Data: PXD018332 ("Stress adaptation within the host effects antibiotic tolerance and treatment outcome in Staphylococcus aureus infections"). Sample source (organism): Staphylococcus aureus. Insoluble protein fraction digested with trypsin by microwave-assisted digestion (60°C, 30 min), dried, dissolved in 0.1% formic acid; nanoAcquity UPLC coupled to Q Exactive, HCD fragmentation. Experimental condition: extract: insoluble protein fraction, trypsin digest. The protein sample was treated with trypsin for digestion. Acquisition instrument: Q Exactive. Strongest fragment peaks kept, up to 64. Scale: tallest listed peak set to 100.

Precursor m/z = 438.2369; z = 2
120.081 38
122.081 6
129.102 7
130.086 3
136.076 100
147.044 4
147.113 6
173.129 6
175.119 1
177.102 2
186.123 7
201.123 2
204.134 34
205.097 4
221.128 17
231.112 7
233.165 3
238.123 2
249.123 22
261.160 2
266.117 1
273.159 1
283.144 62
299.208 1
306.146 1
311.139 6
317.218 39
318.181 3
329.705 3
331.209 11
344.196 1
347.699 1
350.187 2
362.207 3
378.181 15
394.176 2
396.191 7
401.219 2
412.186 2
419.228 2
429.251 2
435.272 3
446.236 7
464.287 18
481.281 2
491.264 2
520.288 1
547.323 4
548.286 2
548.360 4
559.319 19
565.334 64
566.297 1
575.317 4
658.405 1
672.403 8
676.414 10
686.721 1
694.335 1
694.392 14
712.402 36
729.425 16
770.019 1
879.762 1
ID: YFTFLGK (very strong)
Mods: none; Formula: C45H62N8O10; Calculated monoisotopic mass: 874.4589 Da; Precursor mass error: +0.4 ppm; Intensity explained: 79%; Bond coverage: 6 of 6; From protein: Tyrosine--tRNA ligase (tyrS, Q99TD5); Location: 270-276; Organism: Staphylococcus aureus; Precursor neutral mass: 874.459 Da; Residues whose order the peaks leave open: none
Identified fragments: 120.081 F immonium | 129.102 y1-H2O | 130.086 y1-NH3 | 136.076 Y immonium | 147.113 y1 | 186.123 y2-H2O | 204.134 y2 | 221.128 FT-CO internal | 231.112 FT-H2O internal | 233.165 FL-CO internal | 249.123 FT internal | 261.160 FL internal | 283.144 a2 | 299.208 y3-H2O | 311.139 b2 | 317.218 y3 | 318.181 FLG internal | 344.196 TFL-H2O internal | 347.699 y6-H2O 2+ | 362.207 TFL internal | 378.181 FTF-H2O internal | 394.176 b3-H2O | 396.191 FTF internal | 412.186 b3 | 419.228 TFLG internal | 464.287 y4 | 547.323 y5-H2O | 565.334 y5 | 694.392 y6-H2O | 712.402 y6